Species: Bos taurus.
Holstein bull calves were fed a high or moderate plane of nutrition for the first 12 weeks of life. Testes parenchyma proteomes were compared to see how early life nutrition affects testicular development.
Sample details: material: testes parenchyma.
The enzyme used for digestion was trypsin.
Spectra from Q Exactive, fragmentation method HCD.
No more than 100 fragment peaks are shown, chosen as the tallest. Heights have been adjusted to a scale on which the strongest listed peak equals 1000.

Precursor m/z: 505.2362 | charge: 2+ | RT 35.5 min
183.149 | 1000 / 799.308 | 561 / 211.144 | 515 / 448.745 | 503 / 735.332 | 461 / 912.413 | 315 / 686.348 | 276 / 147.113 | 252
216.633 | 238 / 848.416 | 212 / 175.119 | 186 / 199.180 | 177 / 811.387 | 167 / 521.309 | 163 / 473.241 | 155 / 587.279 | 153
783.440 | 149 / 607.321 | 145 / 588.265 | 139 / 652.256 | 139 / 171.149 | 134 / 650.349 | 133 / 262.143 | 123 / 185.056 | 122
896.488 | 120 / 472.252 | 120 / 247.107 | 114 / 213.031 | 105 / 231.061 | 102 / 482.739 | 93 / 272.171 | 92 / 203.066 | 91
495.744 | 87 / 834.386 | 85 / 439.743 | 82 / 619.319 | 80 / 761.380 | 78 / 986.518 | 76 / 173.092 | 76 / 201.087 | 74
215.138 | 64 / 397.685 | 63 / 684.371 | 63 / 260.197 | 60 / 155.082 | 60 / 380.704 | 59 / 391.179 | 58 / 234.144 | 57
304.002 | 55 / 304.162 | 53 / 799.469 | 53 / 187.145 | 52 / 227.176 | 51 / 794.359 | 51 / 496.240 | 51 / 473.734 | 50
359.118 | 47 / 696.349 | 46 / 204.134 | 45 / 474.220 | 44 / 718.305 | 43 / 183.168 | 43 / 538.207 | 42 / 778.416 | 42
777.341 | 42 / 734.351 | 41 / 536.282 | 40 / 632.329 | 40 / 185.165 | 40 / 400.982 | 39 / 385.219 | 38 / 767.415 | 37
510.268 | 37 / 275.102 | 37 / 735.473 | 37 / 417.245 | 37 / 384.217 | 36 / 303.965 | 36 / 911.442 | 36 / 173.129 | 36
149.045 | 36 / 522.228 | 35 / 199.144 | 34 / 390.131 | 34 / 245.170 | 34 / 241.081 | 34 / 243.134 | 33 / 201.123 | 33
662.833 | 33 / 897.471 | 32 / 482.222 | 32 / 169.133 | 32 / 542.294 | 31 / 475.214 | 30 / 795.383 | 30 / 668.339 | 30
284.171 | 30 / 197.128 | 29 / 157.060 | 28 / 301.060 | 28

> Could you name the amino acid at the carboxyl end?
The residue is lysine (K).

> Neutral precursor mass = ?
Using (m/z − 1.00728) × 2, the mass is 1008.458 Da.

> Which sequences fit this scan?
PLFNM(+15.99)EDK
Posterior probability: 95%

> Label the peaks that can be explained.
147.113 -> y1 | 262.143 -> y2 | 391.179 -> y3 | 652.256 -> y5 | 912.413 -> y7 | 211.144 -> b2 | 472.252 -> b4 | 474.220 -> y4-CH4SO | 588.265 -> y5-CH4SO | 735.332 -> y6-CH4SO | 848.416 -> y7-CH4SO | 183.149 -> a2 | 473.241 -> prec-CH4SO++ | 496.240 -> prec-H2O++

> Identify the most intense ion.
m/z 183.149, ion a2, the first 2 residues (PL), charge 1+, minus CO.

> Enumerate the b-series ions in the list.
b2 and b4.

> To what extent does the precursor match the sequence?
The calculated m/z is 505.2366, so the error is -0.8 ppm.